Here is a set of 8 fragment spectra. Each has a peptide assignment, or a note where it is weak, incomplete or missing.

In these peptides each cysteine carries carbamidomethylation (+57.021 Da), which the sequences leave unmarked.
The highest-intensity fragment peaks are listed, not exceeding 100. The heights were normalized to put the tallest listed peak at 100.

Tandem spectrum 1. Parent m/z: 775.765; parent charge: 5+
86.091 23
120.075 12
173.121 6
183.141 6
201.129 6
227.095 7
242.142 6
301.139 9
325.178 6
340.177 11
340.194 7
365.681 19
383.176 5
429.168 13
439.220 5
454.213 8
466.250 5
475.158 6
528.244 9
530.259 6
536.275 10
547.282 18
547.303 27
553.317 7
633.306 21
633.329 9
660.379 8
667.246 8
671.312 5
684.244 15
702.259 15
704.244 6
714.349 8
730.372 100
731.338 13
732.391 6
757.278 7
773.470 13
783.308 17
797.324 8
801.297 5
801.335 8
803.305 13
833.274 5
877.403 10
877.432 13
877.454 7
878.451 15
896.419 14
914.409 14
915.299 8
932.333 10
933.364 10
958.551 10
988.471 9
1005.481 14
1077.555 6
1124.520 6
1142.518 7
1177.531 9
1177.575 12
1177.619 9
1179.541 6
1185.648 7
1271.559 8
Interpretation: VTEDENDEPIEIPSEDDGTVLLSTVTAQFPGACGLR [possible]
Peak annotations:
365.681: y7^2+
439.220: y8^2+
530.259: y10-NH3^2+
633.306: y6
730.372: y7
803.305: b7
877.432: y8
932.333: b8
988.471: y9-NH3
1005.481: y9
1177.575: y11

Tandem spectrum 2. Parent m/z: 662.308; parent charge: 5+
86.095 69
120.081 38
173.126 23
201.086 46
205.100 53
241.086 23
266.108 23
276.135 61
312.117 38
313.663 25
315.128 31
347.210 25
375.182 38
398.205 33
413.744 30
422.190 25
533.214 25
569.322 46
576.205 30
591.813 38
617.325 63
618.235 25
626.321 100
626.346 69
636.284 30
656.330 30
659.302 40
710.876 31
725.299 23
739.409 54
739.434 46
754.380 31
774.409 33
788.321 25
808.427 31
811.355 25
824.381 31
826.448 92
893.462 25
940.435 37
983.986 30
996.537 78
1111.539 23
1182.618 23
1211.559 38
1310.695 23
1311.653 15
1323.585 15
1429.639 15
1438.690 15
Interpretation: GFAVLEYETAEMAEEAQQQADGLSLGGSHLR [probable]
Peak annotations:
86.095: immonium L/I
120.081: immonium F
201.086: internal AE
205.100: b2
276.135: b3
315.128: internal QAD
569.322: y5
591.813: y12^2+
617.325: b6
626.346: y6
656.330: y19^3+
710.876: y14-H2O^2+
739.409: y7
808.427: y8-H2O
826.448: y8
983.986: y19^2+
1182.618: y12
1310.695: y13
1323.585: b12-H2O

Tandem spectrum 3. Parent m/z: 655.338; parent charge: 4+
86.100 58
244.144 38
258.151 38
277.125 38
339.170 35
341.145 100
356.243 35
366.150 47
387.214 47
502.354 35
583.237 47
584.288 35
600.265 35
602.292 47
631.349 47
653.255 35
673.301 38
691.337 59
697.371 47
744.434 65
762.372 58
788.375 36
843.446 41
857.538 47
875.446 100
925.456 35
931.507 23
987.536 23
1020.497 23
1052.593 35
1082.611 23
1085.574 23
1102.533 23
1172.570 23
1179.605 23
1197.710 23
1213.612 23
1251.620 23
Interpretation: LLCSQLQVADFLQNILAQEDTAK [possible]
Peak annotations:
86.100: immonium L/I
387.214: b3
584.288: b5-H2O
602.292: b5
691.337: y6
697.371: b6-H2O
762.372: y7
843.446: b7
875.446: y8
1085.574: y10-NH3
1213.612: y11-NH3

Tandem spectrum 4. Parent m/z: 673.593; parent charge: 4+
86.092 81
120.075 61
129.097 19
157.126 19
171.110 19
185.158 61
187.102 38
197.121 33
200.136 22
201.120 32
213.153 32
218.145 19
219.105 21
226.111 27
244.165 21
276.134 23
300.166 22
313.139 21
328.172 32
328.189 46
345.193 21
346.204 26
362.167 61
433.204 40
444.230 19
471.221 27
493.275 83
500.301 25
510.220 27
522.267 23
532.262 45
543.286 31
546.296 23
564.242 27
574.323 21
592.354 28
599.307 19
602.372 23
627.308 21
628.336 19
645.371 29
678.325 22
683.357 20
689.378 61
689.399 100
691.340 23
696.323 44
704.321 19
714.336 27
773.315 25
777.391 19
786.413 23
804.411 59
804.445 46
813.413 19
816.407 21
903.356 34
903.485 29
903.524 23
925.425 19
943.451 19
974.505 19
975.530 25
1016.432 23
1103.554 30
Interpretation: VIDVFAMPQSGTGVSVEAVDPVFQAK [probable]
Peak annotations:
201.120: y2-NH3
328.189: b3
346.204: y3
433.204: internal DVFA
471.221: internal PQSGT
493.275: y4
543.286: y10-H2O^2+
574.323: b5
592.354: y5
645.371: b6
689.399: y6
786.413: y7-H2O
804.411: y7
903.485: y8
1103.554: y10

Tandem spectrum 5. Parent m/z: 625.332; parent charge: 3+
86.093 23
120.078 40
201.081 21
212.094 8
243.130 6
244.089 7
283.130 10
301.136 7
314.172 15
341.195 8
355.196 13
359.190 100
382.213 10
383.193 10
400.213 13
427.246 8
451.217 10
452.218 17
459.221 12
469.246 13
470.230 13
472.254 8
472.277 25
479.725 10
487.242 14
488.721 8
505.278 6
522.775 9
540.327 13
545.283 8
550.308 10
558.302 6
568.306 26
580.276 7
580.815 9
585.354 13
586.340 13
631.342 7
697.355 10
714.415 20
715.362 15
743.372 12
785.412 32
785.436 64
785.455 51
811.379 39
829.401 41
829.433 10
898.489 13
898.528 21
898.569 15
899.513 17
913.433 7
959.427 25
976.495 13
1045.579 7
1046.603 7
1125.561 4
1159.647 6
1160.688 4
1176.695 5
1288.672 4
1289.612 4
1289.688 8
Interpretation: QTAVSVENFIAELLPDK [confident]
Peak annotations:
120.078: immonium F
244.089: internal EN
314.172: internal IAE
359.190: y3
382.213: b4-H2O
383.193: b4-NH3
400.213: b4
469.246: b5-H2O
470.230: b5-NH3
472.277: y4
487.242: b5
568.306: b6-H2O
585.354: y5
697.355: b7-H2O
714.415: y6
715.362: b7
785.436: y7
811.379: b8-H2O
829.401: b8
898.528: y8
959.427: b9-NH3
1045.579: y9
1159.647: y10
1288.672: y11
1289.612: b12

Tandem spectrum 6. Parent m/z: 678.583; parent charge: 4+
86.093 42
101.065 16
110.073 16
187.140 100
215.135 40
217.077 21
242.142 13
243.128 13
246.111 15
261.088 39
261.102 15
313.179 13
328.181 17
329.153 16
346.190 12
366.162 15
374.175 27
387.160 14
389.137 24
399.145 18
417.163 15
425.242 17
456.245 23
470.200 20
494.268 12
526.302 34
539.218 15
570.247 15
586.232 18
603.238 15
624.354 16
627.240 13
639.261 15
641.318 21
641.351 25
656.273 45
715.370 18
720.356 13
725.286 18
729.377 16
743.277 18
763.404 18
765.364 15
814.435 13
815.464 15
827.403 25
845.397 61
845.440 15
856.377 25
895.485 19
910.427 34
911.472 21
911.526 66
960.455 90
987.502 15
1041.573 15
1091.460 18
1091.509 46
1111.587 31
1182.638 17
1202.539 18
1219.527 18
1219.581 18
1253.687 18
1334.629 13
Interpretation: (ac)-ATDSWALAVDEQEAAAESLSNLHLK [possible]
Peak annotations:
110.073: immonium H
399.145: b4-H2O
417.163: b4
603.238: b5
656.273: b6-H2O
911.526: y8
1182.638: y11
1253.687: y12

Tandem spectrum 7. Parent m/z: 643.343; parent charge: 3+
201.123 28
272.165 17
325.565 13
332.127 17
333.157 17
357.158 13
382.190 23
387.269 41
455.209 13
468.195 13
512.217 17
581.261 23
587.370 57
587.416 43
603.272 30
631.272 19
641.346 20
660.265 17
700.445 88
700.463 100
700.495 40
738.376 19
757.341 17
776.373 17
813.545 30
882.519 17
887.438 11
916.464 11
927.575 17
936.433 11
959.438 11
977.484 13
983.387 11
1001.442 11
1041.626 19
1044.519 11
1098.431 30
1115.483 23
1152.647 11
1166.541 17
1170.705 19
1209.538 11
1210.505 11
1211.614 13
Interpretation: MAEWIQQNNILSIVLR [probable]
Peak annotations:
332.127: b3
387.269: y3
700.463: y6
813.545: y7
927.575: y8
1001.442: b8
1041.626: y9
1115.483: b9
1152.647: y10-NH3

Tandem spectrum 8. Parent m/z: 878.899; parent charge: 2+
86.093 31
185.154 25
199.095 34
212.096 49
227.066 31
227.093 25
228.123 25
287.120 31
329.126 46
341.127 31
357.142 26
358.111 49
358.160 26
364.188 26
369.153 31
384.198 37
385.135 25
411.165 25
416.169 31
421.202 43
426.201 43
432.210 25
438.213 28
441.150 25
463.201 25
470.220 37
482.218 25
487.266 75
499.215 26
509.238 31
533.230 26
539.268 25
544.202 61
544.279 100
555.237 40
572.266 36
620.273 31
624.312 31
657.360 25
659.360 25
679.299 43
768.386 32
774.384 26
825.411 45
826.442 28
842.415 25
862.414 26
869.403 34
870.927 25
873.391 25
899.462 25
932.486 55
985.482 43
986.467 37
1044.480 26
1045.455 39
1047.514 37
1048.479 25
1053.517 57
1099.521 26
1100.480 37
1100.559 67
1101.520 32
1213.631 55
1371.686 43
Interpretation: (ac)-AEDWLDCPALGPGWK [probable]
Peak annotations:
86.093: immonium L/I
487.266: y4
544.202: b4
544.279: y5
657.360: y6
985.482: y9

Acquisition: Species sampled: Homo sapiens. The protein sample was treated with trypsin for digestion. Measured on TripleTOF 5600.